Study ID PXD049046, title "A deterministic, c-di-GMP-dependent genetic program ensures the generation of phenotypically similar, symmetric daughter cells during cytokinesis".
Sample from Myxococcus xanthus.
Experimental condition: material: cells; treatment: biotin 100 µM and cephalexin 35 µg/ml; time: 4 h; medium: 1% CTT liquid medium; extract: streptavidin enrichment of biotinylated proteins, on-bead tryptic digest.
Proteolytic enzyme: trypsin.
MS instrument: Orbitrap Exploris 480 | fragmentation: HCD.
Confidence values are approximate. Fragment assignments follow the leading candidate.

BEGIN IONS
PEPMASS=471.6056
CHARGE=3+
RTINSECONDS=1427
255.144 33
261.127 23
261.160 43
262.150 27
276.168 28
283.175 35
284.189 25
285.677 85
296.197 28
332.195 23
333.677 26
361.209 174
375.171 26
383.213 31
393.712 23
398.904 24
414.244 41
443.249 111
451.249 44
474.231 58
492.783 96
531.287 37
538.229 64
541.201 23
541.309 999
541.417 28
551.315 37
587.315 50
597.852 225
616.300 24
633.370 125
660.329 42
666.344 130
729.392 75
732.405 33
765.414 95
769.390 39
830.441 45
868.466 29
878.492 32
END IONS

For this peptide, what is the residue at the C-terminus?
Arginine, R.

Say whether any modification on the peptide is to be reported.
No, there is none to report.

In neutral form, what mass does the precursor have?
Mass (neutral) 1411.795 Da, computed as (m/z − 1.00728) × 3.

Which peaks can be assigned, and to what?
mz,ion
285.677,y5++
296.197,internal PVV
332.195,b3+
361.209,y10+++
393.712,y7++
398.904,y11+++
414.244,y4+
443.249,y8++
492.783,y9++
541.309,y10++
597.852,y11++
633.370,y12++
769.390,y7-NH3+
868.466,y8-NH3+

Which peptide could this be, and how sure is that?
FALPVVTDRPAAR (0.99)